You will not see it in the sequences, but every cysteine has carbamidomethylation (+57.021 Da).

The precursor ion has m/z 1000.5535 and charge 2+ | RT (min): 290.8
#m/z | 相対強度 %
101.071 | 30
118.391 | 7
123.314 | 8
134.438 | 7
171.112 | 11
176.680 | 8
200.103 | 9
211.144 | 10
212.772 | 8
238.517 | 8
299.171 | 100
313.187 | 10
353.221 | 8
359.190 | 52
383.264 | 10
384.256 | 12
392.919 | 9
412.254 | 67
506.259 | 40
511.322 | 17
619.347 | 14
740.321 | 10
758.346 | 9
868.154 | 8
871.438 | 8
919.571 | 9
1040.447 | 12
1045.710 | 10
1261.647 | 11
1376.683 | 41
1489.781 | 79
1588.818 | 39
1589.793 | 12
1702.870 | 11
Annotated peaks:
299.171: b3
1489.781: y13
412.254: b4
359.190: y3
1376.683: y12
506.259: y4
1588.818: y14
101.071: imm Q
511.322: b5
619.347: y5
384.256: a4
1261.647: y11
171.112: b2
313.187: AQL internal
200.103: AQ internal
Call: VAQLVIDSDLDVLLFPDK
Match confidence: 99%
Modified residues: none
Monoisotopic mass: 1999.0878 Da
Precursor mass error: +2.3 ppm
Share of listed intensity explained: 75%
Species: Homo sapiens
Order taken from the database: V1-A2, S8-L13, P16-K18

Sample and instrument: Biological source: Homo sapiens. Experimental condition: fraction: 02. Cleavage enzyme: trypsin. These are HCD spectra.